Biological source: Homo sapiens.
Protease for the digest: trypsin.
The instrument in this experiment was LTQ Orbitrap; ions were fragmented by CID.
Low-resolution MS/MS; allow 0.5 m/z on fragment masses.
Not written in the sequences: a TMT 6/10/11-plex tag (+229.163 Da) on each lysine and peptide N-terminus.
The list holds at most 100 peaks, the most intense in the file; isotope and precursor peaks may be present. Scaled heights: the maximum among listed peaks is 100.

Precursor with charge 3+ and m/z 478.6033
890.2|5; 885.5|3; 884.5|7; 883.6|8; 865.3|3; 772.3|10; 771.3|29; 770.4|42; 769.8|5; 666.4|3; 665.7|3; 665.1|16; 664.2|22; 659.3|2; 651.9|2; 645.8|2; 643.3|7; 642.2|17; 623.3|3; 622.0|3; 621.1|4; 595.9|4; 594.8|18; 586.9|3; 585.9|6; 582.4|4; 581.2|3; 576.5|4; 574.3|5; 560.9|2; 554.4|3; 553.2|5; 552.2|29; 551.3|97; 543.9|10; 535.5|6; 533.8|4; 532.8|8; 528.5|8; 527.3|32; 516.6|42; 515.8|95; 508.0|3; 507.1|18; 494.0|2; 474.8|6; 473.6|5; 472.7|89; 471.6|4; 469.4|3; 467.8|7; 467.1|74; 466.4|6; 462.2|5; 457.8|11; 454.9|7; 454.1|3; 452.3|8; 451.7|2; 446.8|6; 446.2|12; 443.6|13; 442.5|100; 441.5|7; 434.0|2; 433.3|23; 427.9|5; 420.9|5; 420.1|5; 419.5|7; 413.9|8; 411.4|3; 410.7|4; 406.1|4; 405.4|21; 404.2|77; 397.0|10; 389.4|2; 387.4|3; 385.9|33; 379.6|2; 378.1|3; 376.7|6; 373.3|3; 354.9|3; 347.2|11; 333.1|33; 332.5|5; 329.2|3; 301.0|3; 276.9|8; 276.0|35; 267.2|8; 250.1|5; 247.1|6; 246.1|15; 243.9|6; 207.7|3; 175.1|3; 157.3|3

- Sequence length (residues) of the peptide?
  It has 11 residues.

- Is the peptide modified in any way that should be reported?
  Yes, modified as follows: oxidation on M7.

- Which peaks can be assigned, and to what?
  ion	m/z
y1+	175.1
y2+	246.1
y3+	347.2
y4+	404.2
y5+	551.3
y5++	276.0
y6+	664.2
y6++	333.1
y7++	397.0
b3+	527.3
b4+	642.2
b5+	770.4
b5++	385.9
b6+	883.6
b6++	442.5
b7++	515.8
b9++	594.8
y5-H2O++	267.2
b6-H2O++	433.3
parent-H2O+++	472.7
b3+ M+1	528.5
y5+ M+1	552.2
b4+ M+1	643.3

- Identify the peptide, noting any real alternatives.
  ALLDQLM[+15.9949]GTAR
ID confidence: 0.99